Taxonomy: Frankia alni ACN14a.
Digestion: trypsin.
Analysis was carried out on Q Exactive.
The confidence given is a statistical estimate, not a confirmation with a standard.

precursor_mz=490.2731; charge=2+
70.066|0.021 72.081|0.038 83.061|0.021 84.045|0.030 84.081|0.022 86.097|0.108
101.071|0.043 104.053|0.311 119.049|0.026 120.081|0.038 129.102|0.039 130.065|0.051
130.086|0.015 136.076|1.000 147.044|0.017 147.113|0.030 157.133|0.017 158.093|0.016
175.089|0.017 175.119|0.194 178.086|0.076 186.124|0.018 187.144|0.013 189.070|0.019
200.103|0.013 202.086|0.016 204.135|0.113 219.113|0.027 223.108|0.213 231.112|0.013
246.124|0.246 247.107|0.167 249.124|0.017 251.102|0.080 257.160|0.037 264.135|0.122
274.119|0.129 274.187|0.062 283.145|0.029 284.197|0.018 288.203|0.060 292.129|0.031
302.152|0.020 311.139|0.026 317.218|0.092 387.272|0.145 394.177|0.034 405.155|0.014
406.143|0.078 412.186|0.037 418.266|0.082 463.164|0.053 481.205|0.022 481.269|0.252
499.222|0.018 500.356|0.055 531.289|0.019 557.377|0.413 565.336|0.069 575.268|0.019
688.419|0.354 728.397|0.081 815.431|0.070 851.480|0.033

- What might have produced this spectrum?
  QYMGLLVR [0.99]

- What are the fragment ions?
  - imm. V, 72.081
- imm. Q-17, 84.045
- imm. L/I, 86.097
- a1, 101.071
- imm. M, 104.053
- imm. Y, 136.076
- y1-17, 158.093
- y1, 175.119
- internal-MG, 189.070
- y2-17, 257.160
- a2, 264.135
- b2-18, 274.119
- y2, 274.187
- internal-GLL, 284.197
- b2, 292.129
- internal-MGL, 302.152
- y3, 387.272
- b3-18, 405.155
- b3-17, 406.143
- b4-17, 463.164
- p-18^2, 481.269
- y4, 500.356
- y5, 557.377
- b5-18, 575.268
- y6, 688.419
- y7, 851.480
Probable second peptide in the scan: YSYFTLGK (2+), giving y1 147.113, y2 204.135, b2 251.102, y3 317.218, y4 418.266, y5 565.336, y6 728.397, y7 815.431